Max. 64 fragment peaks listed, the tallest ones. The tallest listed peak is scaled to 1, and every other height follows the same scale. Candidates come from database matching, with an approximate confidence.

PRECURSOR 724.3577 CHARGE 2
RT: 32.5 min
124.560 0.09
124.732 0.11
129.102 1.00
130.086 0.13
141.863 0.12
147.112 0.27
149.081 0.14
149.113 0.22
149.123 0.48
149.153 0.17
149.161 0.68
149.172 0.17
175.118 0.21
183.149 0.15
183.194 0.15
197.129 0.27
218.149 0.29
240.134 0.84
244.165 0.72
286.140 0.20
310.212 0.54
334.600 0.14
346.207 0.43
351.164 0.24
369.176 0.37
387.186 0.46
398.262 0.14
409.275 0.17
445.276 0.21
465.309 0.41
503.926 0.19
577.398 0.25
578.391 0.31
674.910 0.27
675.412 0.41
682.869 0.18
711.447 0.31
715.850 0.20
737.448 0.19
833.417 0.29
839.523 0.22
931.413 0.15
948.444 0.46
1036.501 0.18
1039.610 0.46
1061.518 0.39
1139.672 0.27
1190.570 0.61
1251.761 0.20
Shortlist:
#1 EKEIDDC(cam)LVQAK	99%
Molecular formula: C60H102N16O23S | Precursor error: -1.1 ppm | Intensity explained: 40% | Source protein: Receptor expression-enhancing protein 1 (REEP1, Q9H902) | Order taken from the database: E1-K2, D6-L8
Annotated peaks: 129.102 (y1-H2O), 130.086 (y1-NH3), 147.112 (y1), 218.149 (y2), 240.134 (b2-H2O), 346.207 (y3), 369.176 (b3-H2O), 387.186 (b3), 445.276 (y4), 715.850 (precursor-NH3^2+), 833.417 (y7), 931.413 (y8-NH3), 948.444 (y8), 1061.518 (y9), 1190.570 (y10)

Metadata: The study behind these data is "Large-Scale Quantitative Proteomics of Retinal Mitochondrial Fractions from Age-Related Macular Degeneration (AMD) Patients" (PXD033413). Sample origin: Homo sapiens. Sample details: material: retinal pigment epithelium, organelle-enriched fraction; clinical group: no AMD (Minnesota Grading System stage 1). Digestion enzyme: trypsin. The experiment used Orbitrap Fusion Lumos as its mass spectrometer.